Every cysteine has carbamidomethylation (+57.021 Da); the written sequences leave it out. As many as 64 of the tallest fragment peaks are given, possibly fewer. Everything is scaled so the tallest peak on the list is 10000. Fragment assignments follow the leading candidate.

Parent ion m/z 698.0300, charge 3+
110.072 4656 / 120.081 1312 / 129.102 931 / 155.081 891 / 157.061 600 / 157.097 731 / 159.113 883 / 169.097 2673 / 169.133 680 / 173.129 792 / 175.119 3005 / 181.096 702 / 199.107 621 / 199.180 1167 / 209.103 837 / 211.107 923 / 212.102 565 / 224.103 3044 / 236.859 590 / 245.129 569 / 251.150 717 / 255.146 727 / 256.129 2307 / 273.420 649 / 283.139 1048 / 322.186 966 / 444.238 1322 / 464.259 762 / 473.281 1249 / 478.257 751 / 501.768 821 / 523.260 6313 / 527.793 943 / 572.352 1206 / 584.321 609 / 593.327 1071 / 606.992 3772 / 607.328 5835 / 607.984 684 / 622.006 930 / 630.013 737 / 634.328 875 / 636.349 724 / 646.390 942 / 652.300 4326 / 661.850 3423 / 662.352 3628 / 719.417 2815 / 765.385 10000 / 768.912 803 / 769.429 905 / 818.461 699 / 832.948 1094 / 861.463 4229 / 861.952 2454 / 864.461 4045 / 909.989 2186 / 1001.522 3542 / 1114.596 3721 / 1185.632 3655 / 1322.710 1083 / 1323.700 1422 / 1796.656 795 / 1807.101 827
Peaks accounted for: 175.119 = y1; 322.186 = y2; 523.260 = y5; 652.300 = y6; 765.385 = y7; 864.461 = y8; 1001.522 = y9; 1114.596 = y10; 1185.632 = y11; 593.327 = y11²⁺; 1322.710 = y12; 661.850 = y12²⁺; 768.912 = y14²⁺; 832.948 = y16²⁺; 861.463 = y17²⁺; 909.989 = y18²⁺; 606.992 = y18³⁺; 584.321 = y11-H2O²⁺; 169.097 = b2-H2O; 256.129 = b3-H2O; 159.113 = a2; 155.081 = internal-PG; 209.103 = internal-HA; 212.102 = internal-PGG; 251.150 = internal-IH; 283.139 = internal-PGGA; 110.072 = imm H; 120.081 = imm F; 607.328 = y18³⁺ isotope; 662.352 = y12²⁺ isotope
Suggested sequence: VSSPGGATIHALHVLESGGFR, highly likely
Formula: C92H146N28O28
Calculated monoisotopic mass: 2091.0861 Da
Precursor error: -8.6 ppm
Explained intensity: 71%
Source protein: Pyrroline-5-carboxylate reductase 1, mitochondrial (PYCR1, P32322)
Taxon: Homo sapiens
Observed mass: 2091.068 Da
Residues whose order the peaks leave open: V1-S3, G6-A7, T8-I9, S17-G19

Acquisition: Source species: Homo sapiens. Note that fragmentation was by HCD.